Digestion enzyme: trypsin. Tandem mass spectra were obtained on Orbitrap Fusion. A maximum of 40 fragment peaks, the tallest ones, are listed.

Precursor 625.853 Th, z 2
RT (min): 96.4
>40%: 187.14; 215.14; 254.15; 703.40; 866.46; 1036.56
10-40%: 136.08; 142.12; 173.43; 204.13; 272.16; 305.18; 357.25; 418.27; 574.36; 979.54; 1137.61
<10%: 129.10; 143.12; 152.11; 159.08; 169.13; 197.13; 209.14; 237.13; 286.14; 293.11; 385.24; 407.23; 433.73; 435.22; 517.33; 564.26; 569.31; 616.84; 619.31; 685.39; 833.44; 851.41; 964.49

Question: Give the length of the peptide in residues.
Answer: 12 residues.

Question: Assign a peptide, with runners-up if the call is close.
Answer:
1. ITGLYEGVLTGK (99%)

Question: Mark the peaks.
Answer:
129.10 y1-18
136.08 imm(Y)
159.08 int. TG
187.14 a2
197.13 b2-18
204.13 y2
215.14 b2
254.15 b3-18
272.16 b3
286.14 int. EGV
293.11 int. YE
305.18 y3
357.25 a4
385.24 b4
418.27 y4
433.73 y8^2
435.22 int. TGLY
517.33 y5
569.31 y11^2
574.36 y6
616.84 parent-18^2
685.39 y7-18
703.40 y7
833.44 b8
866.46 y8
979.54 y9
1036.56 y10
1137.61 y11

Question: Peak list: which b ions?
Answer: b2, b3, b4 and b8.